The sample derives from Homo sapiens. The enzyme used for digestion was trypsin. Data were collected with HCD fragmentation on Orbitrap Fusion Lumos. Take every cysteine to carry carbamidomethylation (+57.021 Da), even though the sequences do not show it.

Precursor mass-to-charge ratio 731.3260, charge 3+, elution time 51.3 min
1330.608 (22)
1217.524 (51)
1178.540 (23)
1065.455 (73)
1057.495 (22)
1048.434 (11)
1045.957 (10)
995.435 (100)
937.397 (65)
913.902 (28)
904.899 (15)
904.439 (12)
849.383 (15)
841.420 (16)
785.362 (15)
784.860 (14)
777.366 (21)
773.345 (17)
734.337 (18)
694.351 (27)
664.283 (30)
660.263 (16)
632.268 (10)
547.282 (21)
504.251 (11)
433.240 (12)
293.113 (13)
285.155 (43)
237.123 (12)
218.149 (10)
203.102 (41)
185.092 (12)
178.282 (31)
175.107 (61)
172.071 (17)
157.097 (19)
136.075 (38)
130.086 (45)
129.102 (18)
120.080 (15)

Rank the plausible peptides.
* TTYEETHICSEFFNSQAK (confident)

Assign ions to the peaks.
m/z 120.080: imm(F)
m/z 129.102: y(1)-H2O
m/z 130.086: y(1)-NH3
m/z 136.075: imm(Y)
m/z 175.107: a(2)
m/z 185.092: b(2)-H2O
m/z 203.102: b(2)
m/z 218.149: y(2)
m/z 293.113: int YE
m/z 433.240: y(4)
m/z 547.282: y(5)
m/z 694.351: y(6)
m/z 734.337: y(12)^2+
m/z 784.860: y(13)^2+
m/z 785.362: y(13)^2+ M+1
m/z 841.420: y(7)
m/z 849.383: y(14)^2+
m/z 904.899: y(15)-H2O^2+
m/z 913.902: y(15)^2+
m/z 995.435: y(16)^2+
m/z 1045.957: y(17)^2+
m/z 1057.495: y(9)
m/z 1217.524: y(10)
m/z 1330.608: y(11)